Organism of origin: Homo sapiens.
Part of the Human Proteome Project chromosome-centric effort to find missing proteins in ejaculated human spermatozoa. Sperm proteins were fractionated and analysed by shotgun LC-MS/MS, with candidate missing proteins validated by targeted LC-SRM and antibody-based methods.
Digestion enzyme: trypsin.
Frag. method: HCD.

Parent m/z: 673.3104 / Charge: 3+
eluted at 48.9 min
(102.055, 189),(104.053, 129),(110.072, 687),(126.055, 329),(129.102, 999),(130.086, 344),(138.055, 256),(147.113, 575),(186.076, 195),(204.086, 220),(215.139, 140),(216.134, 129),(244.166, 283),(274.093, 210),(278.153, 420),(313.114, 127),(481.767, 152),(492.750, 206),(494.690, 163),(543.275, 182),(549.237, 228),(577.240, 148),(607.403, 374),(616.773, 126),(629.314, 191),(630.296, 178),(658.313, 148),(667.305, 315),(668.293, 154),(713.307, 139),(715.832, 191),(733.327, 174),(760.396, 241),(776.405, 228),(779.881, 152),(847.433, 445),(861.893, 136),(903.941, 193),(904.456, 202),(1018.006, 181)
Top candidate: ESNEKDTETHAQLQEMK
Reliability: 0.99
Other contenders: none close
Modifications: none; Chemical formula: C81H132N24O34S; Calculated monoisotopic mass: 2016.9058 Da; Precursor mass error: +1.7 ppm; Bonds covered: 10 of 16; Species: Homo sapiens; Order not fixed by the main ion series: S2-E4, T7-E8, Q12-E15
Assigned peaks:
102.055,a_1+
104.053,immonium M
110.072,immonium H
129.102,y_1-H2O+
130.086,y_1-NH3+
147.113,y_1+
278.153,y_2+
313.114,b_3-H2O+
492.750,y_8++
543.275,y_9++
577.240,b_10-H2O++
630.296,y_16+++
658.313,y_11++
667.305,parent-H2O+++
715.832,y_12++
733.327,b_13-H2O++
776.405,y_6+
779.881,y_13++
847.433,y_7+